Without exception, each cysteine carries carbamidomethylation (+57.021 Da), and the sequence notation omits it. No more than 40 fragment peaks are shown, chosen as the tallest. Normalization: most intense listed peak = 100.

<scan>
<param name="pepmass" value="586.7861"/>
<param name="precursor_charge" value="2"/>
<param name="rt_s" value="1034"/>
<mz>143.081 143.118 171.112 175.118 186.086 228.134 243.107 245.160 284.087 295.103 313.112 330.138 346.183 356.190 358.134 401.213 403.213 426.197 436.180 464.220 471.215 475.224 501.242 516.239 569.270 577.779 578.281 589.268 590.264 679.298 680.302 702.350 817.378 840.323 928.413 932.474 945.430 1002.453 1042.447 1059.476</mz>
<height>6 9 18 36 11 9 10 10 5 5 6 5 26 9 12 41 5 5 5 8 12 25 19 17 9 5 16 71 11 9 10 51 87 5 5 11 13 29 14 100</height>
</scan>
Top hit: IGGQDLNEGNR 99%
Monoisotopic mass: 1171.5582 Da
Order not shown by the fragments: G9-N10
Peaks accounted for: 143.118 [a2] | 171.112 [b2] | 175.118 [y1] | 186.086 [internal-GQ] | 228.134 [b3] | 243.107 [internal-GGQ] | 346.183 [y3] | 356.190 [b4] | 358.134 [internal-GGQD] | 464.220 [y8-H2O²⁺] | 471.215 [b5] | 475.224 [y4] | 577.779 [prec-H2O²⁺] | 589.268 [y5] | 702.350 [y6] | 817.378 [y7] | 928.413 [y8-NH3] | 945.430 [y8] | 1002.453 [y9] | 1042.447 [y10-NH3] | 1059.476 [y10]

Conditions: Material from Homo sapiens was analysed. A COFRADIC protocol is applied to enrich ubiquitinated peptides from a native human Jurkat cell lysate and map endogenous ubiquitination sites without tagged ubiquitin or remnant antibodies. A single lysate was processed and its COFRADIC fractions were analysed separately by LC-MS/MS. Sample details: run type: fraction series; strain: Jurkat; material: cell lysate; extract: ubiquitinated peptides (COFRADIC enrichment); method: Q Exactive. Fragmentation | HCD.